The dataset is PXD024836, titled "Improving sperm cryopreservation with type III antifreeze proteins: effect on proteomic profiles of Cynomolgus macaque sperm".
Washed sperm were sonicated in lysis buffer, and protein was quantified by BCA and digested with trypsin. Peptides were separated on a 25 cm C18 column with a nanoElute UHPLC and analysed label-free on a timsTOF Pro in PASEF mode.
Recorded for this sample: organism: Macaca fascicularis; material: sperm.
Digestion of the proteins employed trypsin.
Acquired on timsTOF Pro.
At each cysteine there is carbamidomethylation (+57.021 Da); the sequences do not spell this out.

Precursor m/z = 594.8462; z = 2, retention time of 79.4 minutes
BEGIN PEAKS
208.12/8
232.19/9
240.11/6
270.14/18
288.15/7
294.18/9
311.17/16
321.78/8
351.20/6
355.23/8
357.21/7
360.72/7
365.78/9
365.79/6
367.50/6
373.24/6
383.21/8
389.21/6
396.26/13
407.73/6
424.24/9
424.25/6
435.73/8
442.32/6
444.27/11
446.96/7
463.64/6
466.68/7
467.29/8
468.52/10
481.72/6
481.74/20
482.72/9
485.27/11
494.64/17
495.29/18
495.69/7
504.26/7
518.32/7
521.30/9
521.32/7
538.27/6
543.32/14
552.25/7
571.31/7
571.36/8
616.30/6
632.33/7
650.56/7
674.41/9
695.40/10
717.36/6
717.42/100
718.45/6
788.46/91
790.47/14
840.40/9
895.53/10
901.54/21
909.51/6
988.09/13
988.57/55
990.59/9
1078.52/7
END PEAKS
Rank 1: SLSLAPVNIFK
Reliability: 0.99
Error: -11.4 ppm | Matched intensity: 43% | Backbone bonds with an ion: 6 of 10 | Peptide ends: one end was not made by the enzyme | Order not fixed by the main ion series: S1-L2, P6-V7, N8-I9, F10-K11
Explained peaks: y6 at 717.42 | y7 at 788.46 | y9 at 988.57 | y8 at 901.54 | b3-H2O at 270.14 | internal PVN at 311.17 | b9 at 895.53 | y2 at 294.18 | y4 at 521.30 | b3 at 288.15 | internal PVNI at 424.25